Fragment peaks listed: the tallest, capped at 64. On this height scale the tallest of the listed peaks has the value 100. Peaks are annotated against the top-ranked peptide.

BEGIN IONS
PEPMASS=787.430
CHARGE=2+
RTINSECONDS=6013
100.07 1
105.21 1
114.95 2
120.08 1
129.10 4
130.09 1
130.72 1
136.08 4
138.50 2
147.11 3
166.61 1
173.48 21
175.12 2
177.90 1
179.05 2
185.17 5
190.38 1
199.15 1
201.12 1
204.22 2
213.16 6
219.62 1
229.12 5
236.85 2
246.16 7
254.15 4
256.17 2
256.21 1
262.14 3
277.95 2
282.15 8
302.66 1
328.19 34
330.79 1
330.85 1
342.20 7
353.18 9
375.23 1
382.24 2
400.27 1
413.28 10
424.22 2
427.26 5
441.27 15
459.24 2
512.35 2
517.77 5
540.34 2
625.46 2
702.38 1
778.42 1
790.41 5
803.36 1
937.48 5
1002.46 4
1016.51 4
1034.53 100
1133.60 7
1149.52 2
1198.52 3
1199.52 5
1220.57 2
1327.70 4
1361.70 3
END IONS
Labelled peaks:
120.08  Imm-F
175.12  y1
185.17  a2
201.12  int LD-CO
213.16  b2
229.12  int LD
246.16  y2
328.19  b3
342.20  int LDL
413.28  a4
441.27  b4
512.35  a5
517.77  y10 2+
540.34  b5
790.41  y8
937.48  y9
1016.51  y10-H2O
1034.53  y10
1133.60  y11
1361.70  y13
Sequences that fit:
1. VLDLVPFGLTSGEAR [99%]
Elemental formula: C71H116N18O22; Calculated mass: 1572.8512 Da; Source protein: Dihydroorotate dehydrogenase, electron transfer subunit (pyrK, Q725W0); Precursor neutral mass: 1572.845 Da; Residues the ladder does not order: V1-L2, G8-E13

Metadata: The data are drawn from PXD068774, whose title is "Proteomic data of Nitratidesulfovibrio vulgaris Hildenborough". Species: Nitratidesulfovibrio vulgaris str. Hildenborough. The sample: strain: Hildenborough DSM 644; material: whole cell pellet; treatment: no sulfamethoxazole; dose: 0 µM; medium: hydrogen, acetate, sulfate; time: day 31, late stationary phase; extract: tryptic digest of crude extract. The proteins underwent trypsin digestion. Measured on Orbitrap Fusion (HCD).